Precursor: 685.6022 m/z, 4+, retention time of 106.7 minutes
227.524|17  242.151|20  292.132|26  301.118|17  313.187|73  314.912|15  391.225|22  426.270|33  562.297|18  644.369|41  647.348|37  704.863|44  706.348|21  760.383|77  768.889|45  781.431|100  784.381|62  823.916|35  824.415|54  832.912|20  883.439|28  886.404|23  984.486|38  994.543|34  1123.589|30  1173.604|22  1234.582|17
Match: AIQIMYQNLQQDGLENVHLEQVR (fairly high, 90%)
PTMs: none
Calculated monoisotopic mass: 2738.3810 Da
Share of listed intensity explained: 70%
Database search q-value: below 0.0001
Source protein: Carboxypeptidase Q (Cpq, Q9WVJ3)
Species: Mus musculus
Observed mass: 2738.380 Da
Marked peaks:
242.151  int(IQ)
313.187  b3
391.225  y6++
426.270  b4
562.297  y9++
644.369  y5
647.348  y11++
704.863  y12++
760.383  y13-NH3++
768.889  y13++
781.431  y6
823.916  y14-H2O++
824.415  y14-NH3++
832.912  y14++
994.543  y8
1123.589  y9

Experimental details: The analysed material came from Mus musculus. The proteins were cleaved with trypsin. Spectra from Orbitrap Exploris 480, fragmentation method HCD.